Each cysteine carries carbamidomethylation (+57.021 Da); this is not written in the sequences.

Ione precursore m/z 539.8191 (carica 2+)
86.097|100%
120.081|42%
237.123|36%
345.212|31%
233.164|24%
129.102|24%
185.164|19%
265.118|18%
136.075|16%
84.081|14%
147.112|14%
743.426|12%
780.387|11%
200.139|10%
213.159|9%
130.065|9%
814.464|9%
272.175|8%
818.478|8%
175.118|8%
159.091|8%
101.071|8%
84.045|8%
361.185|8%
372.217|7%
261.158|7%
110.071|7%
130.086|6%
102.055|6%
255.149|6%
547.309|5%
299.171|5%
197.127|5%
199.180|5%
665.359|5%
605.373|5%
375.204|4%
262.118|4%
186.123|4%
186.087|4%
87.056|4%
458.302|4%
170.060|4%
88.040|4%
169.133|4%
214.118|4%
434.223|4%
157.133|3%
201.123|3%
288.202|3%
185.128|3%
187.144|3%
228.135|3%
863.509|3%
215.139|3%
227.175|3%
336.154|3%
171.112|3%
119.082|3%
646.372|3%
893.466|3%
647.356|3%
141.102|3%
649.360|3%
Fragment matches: 86.097 = L/I immonium, 120.081 = F immonium, 345.212 = y3, 233.164 = a2, 129.102 = y1-H2O, 84.081 = K-NH3 immonium, 147.112 = y1, 814.464 = b7-NH3, 818.478 = y7, 361.185 = internal-FNV, 261.158 = b2, 130.086 = y1-NH3, 605.373 = y5, 375.204 = b3, 262.118 = internal-FN, 186.123 = internal-NV-CO, 87.056 = N immonium, 458.302 = y4, 214.118 = internal-NV
Match: LFNVFIPTK
Confidence: confident
Elemental formula: C54H83N11O12; Precursor mass error: +1.3 ppm; Explained intensity: 51%; Backbone bonds with an ion: 6 of 8; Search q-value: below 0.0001; Source protein: Vitellogenin domain-containing protein (A0A7M7G6M5); Species: Nasonia vitripennis; Order taken from the database: L1-F2, P7-T8

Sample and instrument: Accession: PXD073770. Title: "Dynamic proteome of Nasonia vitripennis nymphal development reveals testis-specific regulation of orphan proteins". The biological material was derived from Nasonia vitripennis. Proteins were cut into peptides with trypsin. MS/MS acquired on Q Exactive HF.